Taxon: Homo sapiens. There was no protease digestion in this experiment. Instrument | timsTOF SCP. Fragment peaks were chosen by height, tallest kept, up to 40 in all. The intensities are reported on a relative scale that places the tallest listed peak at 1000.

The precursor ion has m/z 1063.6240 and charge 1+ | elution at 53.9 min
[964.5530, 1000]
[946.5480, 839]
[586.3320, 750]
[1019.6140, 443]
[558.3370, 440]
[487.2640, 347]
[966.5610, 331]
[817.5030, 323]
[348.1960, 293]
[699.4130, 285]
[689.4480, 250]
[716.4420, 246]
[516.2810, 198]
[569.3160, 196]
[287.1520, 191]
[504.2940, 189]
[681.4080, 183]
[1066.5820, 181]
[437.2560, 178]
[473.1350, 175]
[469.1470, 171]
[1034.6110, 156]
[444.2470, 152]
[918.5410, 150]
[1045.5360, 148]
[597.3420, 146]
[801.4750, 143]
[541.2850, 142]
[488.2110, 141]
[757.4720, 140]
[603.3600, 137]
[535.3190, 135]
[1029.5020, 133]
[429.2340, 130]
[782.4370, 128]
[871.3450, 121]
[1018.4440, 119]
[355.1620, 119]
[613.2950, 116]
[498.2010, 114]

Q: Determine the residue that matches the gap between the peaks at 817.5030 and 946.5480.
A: The match is glutamate (E): gap 129.0450, residue mass 129.0426.

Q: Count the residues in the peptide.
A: Residue count: 9.

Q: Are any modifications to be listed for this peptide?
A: No modifications to list.

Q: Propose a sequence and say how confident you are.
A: {"SLFRVITEV": "99%"}

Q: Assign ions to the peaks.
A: b3 348.1960, b4 504.2940, b5 603.3600, b6 716.4420, b7 817.5030, b8 946.5480, b4-NH3 487.2640, b5-NH3 586.3320, b6-NH3 699.4130, a8 918.5410

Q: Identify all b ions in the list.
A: b3, b4, b5, b6, b7 and b8.

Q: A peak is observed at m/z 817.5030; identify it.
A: That peak, m/z 817.5030, is b7: the first 7 residues (SLFRVIT), charge 1+.

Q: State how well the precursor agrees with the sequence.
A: The calculated m/z is 1063.6146, so the error is +8.8 ppm.